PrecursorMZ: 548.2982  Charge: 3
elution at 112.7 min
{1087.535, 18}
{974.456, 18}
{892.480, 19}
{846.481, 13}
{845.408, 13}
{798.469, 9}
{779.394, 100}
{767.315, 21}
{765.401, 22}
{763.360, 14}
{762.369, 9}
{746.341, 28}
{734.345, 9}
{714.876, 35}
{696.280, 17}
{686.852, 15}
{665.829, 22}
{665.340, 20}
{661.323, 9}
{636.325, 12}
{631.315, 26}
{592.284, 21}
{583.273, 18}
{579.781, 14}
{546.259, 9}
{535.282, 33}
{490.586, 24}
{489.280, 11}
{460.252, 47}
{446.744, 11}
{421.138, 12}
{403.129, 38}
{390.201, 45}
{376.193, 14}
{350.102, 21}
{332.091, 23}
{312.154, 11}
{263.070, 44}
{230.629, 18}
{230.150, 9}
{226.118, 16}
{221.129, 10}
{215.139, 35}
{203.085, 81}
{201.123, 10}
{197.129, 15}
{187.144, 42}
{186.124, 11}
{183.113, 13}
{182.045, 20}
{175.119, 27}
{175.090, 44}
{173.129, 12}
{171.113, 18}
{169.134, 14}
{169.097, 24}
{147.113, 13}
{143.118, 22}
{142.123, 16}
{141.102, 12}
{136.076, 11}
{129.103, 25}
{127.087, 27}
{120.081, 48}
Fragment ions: [(175.119, "y1"), (187.144, "a2"), (197.129, "b2-H2O"), (215.139, "b2"), (230.629, "y4++"), (460.252, "y4"), (631.315, "y6"), (665.340, "y12++"), (714.876, "y13++"), (746.341, "y7"), (765.401, "y14++"), (798.469, "b7"), (845.408, "y8"), (974.456, "y9"), (1087.535, "y10")]
Top candidate: LTVGK[Carbamidomethyl]LEVDGNPSTR, 0.70; other, 0.30
Measured neutral mass: 1641.873 Da

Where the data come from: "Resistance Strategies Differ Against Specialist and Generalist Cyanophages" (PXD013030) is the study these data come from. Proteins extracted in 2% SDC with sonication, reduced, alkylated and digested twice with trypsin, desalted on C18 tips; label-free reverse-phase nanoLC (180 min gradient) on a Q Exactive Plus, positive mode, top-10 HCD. Recorded for this sample: organism: Synechococcus; treatment: cyanophage infection. The digestion used trypsin. Precursors were fragmented using HCD.